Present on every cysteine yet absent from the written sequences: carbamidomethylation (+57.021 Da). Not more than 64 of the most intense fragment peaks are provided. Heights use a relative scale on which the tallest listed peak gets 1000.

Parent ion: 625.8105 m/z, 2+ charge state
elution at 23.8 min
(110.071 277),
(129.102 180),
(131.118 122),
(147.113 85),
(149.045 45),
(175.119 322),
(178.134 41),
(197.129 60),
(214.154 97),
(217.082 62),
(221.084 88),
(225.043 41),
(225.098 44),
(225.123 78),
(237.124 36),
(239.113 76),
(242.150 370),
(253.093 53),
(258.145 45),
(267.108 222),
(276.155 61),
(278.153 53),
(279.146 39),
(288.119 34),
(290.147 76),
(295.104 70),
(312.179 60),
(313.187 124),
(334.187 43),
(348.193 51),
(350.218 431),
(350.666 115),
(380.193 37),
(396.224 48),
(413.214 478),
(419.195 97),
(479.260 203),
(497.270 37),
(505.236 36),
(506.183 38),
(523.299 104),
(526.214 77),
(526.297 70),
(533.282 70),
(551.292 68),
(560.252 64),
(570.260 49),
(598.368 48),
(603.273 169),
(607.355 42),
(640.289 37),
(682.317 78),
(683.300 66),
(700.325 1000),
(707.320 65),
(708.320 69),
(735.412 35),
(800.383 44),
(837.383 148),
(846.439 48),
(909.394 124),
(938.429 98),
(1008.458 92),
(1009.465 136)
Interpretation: LQATHPPSEDR
ID confidence: 99%
Elemental formula: C52H83N17O19; Calculated mass: 1249.6051 Da; Bond coverage: 7 of 10; Source protein: Lysine-specific demethylase 5A (KDM5A, P29375); Position in protein: 1469-1479; Protein's organism: Homo sapiens
Annotated peaks:
175.119	y1
290.147	y2
603.273	y5
700.325	y6
350.666	y6^2+
837.383	y7
938.429	y8
1009.465	y9
505.236	y9^2+
242.150	b2
313.187	b3
551.292	b5
682.317	y6-H2O
683.300	y6-NH3
225.123	b2-NH3
396.224	b4-H2O
533.282	b5-H2O
214.154	a2
523.299	a5
217.082	int SE
239.113	int TH
526.214	int PPSED
110.071	immonium H

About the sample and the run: Species sampled: Homo sapiens. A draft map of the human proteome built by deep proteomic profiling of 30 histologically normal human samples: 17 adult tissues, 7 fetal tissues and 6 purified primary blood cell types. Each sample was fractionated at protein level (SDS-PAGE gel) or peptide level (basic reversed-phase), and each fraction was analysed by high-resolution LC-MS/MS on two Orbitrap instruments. Fragmentation was carried out by HCD.